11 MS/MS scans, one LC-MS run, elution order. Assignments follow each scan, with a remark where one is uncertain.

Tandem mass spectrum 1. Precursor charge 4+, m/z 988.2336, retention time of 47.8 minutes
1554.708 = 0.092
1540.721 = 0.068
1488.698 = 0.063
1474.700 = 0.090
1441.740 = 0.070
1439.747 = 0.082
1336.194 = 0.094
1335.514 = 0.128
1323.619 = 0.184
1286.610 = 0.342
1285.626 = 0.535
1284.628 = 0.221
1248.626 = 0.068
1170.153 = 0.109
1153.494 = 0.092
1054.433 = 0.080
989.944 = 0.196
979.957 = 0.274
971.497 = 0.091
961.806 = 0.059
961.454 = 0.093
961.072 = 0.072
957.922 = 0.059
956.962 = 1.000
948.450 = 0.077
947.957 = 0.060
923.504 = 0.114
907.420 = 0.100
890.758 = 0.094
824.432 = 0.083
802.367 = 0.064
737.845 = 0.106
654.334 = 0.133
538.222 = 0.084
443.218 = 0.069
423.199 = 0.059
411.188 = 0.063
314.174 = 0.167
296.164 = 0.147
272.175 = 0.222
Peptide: no confident match

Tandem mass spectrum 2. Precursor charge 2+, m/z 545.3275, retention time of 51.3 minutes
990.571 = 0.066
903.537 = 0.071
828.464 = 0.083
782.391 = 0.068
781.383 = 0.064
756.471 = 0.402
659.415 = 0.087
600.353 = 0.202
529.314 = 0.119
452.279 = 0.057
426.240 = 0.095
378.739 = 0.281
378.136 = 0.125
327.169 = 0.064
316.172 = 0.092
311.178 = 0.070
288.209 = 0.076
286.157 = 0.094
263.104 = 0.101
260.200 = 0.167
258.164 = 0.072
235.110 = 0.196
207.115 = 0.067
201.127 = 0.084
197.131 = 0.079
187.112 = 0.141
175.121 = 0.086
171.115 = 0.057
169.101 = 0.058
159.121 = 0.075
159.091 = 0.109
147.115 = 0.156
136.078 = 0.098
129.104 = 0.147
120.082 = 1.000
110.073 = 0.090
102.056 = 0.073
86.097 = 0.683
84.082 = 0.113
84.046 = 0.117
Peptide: unknown

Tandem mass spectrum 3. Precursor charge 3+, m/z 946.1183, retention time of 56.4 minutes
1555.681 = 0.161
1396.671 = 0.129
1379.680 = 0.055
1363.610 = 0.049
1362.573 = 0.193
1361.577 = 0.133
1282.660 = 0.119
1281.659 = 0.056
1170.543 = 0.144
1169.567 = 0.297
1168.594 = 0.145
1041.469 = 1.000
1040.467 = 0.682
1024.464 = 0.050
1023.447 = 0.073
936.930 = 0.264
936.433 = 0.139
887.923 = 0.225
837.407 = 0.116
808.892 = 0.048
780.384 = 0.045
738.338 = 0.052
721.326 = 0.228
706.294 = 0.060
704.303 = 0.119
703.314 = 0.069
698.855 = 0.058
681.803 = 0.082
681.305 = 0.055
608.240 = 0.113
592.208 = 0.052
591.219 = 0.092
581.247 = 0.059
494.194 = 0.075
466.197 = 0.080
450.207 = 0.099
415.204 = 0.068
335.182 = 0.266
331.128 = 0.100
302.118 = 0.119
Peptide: not identified

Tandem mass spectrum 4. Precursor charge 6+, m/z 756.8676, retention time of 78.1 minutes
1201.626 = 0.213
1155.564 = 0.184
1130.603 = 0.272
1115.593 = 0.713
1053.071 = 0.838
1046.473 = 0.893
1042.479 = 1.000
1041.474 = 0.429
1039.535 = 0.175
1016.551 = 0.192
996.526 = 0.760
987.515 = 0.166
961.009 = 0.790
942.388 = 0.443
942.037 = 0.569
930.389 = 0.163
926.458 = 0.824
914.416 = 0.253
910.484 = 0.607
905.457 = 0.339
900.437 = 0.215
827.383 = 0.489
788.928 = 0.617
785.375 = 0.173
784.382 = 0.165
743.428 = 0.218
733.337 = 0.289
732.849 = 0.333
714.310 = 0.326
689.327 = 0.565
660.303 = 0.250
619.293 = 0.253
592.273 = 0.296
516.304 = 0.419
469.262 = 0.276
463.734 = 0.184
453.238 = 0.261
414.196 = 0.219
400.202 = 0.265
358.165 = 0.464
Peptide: QWDADKFEHIQTLEGHHQEIWC[Carbamidomethyl]LAVSPSGDYVVSSSHDK - low, 60%
Peak labels: 689.327 (y13²⁺), 660.303 (y6)

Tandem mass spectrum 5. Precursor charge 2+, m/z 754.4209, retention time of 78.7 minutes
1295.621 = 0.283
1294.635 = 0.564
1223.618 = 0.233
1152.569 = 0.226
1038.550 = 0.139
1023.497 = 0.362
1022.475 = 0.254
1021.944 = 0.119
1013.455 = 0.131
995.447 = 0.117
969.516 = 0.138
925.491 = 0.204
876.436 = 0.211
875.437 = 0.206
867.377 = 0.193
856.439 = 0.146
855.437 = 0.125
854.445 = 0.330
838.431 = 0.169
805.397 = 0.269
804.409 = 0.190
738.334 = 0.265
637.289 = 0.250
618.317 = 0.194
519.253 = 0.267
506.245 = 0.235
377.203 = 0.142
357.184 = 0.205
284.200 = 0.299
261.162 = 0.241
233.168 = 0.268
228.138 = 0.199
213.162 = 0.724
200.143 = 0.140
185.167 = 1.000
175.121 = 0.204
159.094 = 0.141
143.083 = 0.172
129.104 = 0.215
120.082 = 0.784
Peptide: no confident match

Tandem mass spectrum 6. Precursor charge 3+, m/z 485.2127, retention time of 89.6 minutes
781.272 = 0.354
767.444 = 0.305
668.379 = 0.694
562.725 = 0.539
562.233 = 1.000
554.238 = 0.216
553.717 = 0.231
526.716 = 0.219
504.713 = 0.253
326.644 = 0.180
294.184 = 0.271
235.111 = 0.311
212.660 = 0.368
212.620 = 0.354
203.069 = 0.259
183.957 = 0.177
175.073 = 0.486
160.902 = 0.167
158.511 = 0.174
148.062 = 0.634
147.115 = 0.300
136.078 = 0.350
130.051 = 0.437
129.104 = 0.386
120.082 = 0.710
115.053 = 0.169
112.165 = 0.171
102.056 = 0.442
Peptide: none found

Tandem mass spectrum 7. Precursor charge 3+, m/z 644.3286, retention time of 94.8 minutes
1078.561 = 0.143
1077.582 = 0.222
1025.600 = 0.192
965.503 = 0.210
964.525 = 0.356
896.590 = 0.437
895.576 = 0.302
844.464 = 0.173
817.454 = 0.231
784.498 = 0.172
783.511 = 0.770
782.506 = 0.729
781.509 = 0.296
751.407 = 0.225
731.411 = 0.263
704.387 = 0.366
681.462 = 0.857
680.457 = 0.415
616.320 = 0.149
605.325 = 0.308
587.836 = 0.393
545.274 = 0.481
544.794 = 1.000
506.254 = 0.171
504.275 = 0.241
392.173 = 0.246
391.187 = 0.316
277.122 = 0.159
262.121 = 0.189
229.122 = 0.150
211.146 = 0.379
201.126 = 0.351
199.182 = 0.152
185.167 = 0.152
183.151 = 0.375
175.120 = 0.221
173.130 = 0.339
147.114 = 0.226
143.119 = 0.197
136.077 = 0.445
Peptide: unassigned

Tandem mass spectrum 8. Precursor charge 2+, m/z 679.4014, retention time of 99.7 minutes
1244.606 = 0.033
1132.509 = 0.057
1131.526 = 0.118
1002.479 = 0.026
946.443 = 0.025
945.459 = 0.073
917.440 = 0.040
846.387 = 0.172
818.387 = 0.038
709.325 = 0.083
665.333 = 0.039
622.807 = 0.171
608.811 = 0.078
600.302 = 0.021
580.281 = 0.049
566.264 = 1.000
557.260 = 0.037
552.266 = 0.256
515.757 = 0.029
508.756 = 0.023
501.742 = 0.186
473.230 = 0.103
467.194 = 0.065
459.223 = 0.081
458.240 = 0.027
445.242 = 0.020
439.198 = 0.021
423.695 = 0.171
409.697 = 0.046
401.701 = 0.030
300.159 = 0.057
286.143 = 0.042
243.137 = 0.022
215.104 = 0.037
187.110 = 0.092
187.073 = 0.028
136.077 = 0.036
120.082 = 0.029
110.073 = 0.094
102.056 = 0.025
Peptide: not identified

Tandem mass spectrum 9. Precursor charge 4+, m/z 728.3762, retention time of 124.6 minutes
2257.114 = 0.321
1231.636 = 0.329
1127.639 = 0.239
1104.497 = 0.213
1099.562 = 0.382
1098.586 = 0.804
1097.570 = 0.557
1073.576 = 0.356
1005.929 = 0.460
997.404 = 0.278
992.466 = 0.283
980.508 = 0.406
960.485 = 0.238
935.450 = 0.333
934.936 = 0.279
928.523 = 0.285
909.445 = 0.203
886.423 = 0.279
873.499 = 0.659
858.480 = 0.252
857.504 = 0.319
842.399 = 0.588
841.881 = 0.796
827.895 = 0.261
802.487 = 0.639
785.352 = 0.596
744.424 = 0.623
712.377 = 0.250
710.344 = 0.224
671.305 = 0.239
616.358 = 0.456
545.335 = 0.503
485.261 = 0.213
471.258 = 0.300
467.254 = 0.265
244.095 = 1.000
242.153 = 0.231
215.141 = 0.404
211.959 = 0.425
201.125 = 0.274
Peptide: KNLDPFNEHTDEELWNALQEVQLK - high, 90%
Elemental formula: C129H196N34O43
Mass error: +19.3 ppm
Taxon: Homo sapiens
Peak labels: 841.881 (b14²⁺), 744.424 (y6), 785.352 (b13²⁺), 616.358 (y5), 857.504 (y7), 471.258 (b4), 934.936 (b15²⁺)

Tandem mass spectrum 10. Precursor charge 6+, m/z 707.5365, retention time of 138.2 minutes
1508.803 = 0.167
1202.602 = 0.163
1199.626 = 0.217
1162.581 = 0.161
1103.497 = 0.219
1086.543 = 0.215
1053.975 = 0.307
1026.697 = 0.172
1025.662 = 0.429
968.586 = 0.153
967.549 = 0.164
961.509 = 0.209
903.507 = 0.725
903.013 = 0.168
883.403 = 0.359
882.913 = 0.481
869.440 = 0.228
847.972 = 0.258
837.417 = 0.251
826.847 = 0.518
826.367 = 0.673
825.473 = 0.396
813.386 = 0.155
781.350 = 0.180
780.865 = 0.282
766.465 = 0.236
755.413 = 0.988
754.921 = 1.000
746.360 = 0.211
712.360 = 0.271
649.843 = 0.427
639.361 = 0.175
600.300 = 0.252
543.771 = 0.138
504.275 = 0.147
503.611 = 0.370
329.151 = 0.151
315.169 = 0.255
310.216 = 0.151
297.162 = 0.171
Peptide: EREYLQC[Carbamidomethyl]LHFDC[Carbamidomethyl]LLDGGVINLSVPIVLTATHEDKER - high, 90%
Elemental formula: C185H295N51O59S2
Mass error: +15.6 ppm
Taxon: Homo sapiens
Peak labels: 754.921 (y13²⁺), 826.367 (b12²⁺), 649.843 (y11²⁺), 503.611 (y13³⁺), 1053.975 (b17²⁺), 847.972 (y15²⁺), 315.169 (int. NLS), 600.300 (y10²⁺), 1103.497 (b18²⁺), 961.509 (y17²⁺), 1508.803 (y13), 813.386 (y6), 310.216 (int. VPI), 543.771 (y9²⁺)

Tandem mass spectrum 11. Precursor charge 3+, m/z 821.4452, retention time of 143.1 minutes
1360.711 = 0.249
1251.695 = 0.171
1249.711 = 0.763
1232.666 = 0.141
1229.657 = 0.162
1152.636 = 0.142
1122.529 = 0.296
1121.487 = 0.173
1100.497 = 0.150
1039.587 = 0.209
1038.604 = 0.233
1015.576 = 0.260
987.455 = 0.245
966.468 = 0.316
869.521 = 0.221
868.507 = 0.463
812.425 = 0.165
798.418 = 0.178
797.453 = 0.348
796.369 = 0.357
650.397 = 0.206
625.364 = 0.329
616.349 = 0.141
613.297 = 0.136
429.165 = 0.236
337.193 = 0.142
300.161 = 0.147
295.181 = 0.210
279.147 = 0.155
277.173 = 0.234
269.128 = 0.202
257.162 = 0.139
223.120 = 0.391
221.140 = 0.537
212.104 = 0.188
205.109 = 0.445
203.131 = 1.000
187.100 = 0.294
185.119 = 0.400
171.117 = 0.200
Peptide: GIEAGSEDIDILPNGLAFFSVGLK - high, 90%
Elemental formula: C112H176N26O36
Mass error: +16.1 ppm
Taxon: Homo sapiens
Peak labels: 1249.711 (y12), 868.507 (y8), 797.453 (y7), 625.364 (y12²⁺), 987.455 (b10), 1038.604 (y10), 650.397 (y6), 269.128 (int. PNG), 171.117 (b2), 1100.497 (b11), 300.161 (b3), 1152.636 (y11), 616.349 (y12-H2O²⁺), 1232.666 (y12-NH3)

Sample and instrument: Source organism: Homo sapiens. The sample: strain: HK-2; material: cells; treatment: sodium oxalate. Peptides were produced with trypsin as the protease. Instrument = Q Exactive; fragmentation = HCD.